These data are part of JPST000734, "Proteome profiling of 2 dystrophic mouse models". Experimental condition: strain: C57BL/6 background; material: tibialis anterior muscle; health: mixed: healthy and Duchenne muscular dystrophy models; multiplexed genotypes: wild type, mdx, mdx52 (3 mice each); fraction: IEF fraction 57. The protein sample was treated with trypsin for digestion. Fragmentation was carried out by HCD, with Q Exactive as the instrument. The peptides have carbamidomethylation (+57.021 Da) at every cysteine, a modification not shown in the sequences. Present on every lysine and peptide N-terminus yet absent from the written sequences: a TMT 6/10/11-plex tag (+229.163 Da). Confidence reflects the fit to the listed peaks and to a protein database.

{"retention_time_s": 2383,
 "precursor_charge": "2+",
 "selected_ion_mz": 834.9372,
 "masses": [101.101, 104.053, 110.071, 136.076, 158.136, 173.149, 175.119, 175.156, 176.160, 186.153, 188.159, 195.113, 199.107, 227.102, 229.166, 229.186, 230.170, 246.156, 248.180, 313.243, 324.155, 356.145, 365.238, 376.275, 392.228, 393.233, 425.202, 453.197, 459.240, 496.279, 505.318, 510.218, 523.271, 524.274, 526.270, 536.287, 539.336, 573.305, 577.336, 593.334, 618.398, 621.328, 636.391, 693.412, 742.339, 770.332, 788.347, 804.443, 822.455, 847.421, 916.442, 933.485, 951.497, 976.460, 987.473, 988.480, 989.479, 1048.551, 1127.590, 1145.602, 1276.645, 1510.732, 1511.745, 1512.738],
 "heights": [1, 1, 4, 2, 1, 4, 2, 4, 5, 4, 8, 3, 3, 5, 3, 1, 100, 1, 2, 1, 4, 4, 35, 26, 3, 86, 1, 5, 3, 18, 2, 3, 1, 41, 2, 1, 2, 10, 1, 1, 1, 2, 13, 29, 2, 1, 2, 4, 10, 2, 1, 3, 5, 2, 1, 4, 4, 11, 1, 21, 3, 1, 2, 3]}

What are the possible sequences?
YMPPEEGPYK (99%)

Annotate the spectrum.
m/z 376.275: y1
m/z 539.336: y2
m/z 636.391: y3
m/z 693.412: y4
m/z 822.455: y5
m/z 951.497: y6
m/z 1048.551: y7
m/z 1145.602: y8
m/z 573.305: y8++
m/z 1276.645: y9
m/z 393.233: b1
m/z 524.274: b2
m/z 621.328: b3
m/z 847.421: b5
m/z 976.460: b6
m/z 804.443: y5-H2O
m/z 933.485: y6-H2O
m/z 1127.590: y8-H2O
m/z 365.238: a1
m/z 496.279: a2
m/z 593.334: a3
m/z 195.113: int. PP
m/z 199.107: int. PE-CO
m/z 227.102: int. PE
m/z 324.155: int. PPE
m/z 356.145: int. PEE
m/z 453.197: int. PPEE
m/z 510.218: int. PPEEG
m/z 104.053: immonium M
m/z 136.076: immonium Y
m/z 230.170: tag ion

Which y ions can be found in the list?
y1, y2, y3, y4, y5, y6, y7, y8 and y9.

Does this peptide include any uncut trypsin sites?
No, none.

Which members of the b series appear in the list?
b1, b2, b3, b5 and b6.